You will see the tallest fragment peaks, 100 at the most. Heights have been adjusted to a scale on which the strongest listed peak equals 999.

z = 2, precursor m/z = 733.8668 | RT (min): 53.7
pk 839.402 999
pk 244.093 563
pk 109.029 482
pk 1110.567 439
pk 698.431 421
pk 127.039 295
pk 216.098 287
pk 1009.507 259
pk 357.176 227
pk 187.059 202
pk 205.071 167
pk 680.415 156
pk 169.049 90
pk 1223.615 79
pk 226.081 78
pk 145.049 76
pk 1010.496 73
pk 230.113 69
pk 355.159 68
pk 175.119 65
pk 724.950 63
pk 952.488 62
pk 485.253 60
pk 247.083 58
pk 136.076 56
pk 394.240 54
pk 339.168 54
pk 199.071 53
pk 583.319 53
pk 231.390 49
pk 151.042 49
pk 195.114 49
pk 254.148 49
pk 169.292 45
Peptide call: NEITGIPQEFYR [near certain]
Modified residues: none; Formula: C66H99N17O21; Mass error: -0.7 ppm; Measured neutral mass: 1465.719 Da; Residues the ladder does not order: N1-E2, P7-E9, F10-Y11
Identified fragments: 839.40 -> y(6) | 244.09 -> b(2) | 1110.57 -> y(9) | 216.10 -> a(2) | 1009.51 -> y(8) | 357.18 -> b(3) | 226.08 -> b(2)-H2O | 355.16 -> internal PQE | 175.12 -> y(1) | 952.49 -> y(7) | 485.25 -> y(3) | 136.08 -> immonium Y | 339.17 -> b(3)-H2O

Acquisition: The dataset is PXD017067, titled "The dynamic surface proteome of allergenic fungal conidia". Digestion: trypsin. Run on Q Exactive.